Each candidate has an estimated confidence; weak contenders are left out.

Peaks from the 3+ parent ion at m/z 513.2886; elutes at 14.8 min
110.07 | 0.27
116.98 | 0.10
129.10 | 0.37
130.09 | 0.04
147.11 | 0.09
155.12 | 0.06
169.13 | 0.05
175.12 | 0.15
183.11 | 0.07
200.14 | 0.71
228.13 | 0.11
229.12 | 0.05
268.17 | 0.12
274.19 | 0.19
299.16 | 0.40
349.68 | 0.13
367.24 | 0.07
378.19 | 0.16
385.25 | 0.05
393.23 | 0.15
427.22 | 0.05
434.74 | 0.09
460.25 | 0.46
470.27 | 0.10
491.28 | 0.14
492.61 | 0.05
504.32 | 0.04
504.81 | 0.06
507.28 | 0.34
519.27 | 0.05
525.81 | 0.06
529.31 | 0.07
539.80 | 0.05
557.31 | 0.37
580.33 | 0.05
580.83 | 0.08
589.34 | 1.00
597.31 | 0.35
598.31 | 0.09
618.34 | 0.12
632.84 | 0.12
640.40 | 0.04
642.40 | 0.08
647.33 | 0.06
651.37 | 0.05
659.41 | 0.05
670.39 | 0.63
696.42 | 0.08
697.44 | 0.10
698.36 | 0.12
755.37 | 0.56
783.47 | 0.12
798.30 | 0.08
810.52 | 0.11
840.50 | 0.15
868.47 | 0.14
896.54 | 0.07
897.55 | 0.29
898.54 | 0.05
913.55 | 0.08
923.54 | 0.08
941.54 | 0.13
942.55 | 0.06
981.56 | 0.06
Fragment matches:
mz,ion
175.12,y1 +R
274.19,y2 +V
460.25,y4 +GE
597.31,y5 +H
299.16,y5^2
698.36,y6 +T
349.68,y6^2
755.37,y7 +G
378.19,y7^2
868.47,y8 +I
434.74,y8^2
981.56,y9 +L
491.28,y9^2
470.27,y13^3
557.31,b5
670.39,b6 +L
783.47,b7 +I
840.50,b8 +G
941.54,b9 +T
539.80,b10^2 +H
632.84,b12^2 +GE
618.34,y12-NH3^2
923.54,b9-H2O
529.31,a5
642.40,a6
913.55,a9
507.28,precursor-H2O^3
229.12,EV internal
385.25,TGIL internal
110.07,imm H
Best match: ERTGILIGTHGEVR (confidence 99%)
Modified residues: none
Calculated mass: 1536.8372 Da
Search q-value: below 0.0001
Source protein: K Homology domain-containing protein (MMP0605, Q6LZL9)
Location: 13-26
Species: Methanococcus maripaludis
Observed mass: 1536.844 Da
Order not shown by the fragments: R2-I5, G11-E12

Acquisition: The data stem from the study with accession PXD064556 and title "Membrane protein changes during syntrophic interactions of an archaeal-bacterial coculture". The study covers Nitratidesulfovibrio vulgaris str. Hildenborough and Methanococcus maripaludis S2. Sample conditions: treatment: monoculture; material: whole cells; medium: CCMA medium, anaerobic, 37 °C; time: stationary phase. Enzymatic digestion was performed using trypsin. The measurements used Orbitrap Exploris 480 as the mass spectrometer and HCD for fragmentation.